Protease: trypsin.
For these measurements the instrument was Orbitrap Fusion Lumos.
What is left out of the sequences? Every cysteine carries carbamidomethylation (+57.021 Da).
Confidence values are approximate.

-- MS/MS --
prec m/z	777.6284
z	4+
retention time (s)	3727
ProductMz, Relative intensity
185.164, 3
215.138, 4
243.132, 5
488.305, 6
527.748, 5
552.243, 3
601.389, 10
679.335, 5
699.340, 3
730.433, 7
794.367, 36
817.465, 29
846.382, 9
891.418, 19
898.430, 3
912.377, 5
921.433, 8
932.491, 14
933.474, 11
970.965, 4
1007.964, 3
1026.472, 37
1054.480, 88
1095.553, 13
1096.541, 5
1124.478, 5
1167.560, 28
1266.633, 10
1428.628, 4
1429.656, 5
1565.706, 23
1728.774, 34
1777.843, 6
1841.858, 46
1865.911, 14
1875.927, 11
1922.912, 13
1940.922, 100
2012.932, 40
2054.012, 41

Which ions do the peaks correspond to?
488.305 y4, 601.389 y5, 730.433 y6, 817.465 y7, 932.491 y8, 1095.553 y9, 1565.706 y13, 1728.774 y14, 1841.858 y15, 921.433 y15(2+), 1940.922 y16, 970.965 y16(2+), 2054.012 y17, 243.132 b2, 679.335 b6, 794.367 b7, 891.418 b8, 1054.480 b9, 527.748 b9(2+), 1167.560 b10, 1266.633 b11, 1865.911 b16, 2012.932 b17, 1922.912 y16-H2O, 215.138 a2

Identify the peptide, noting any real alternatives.
LEEVHADPYIVIYHDAM[Oxidation]YDSEIDLIK (0.99)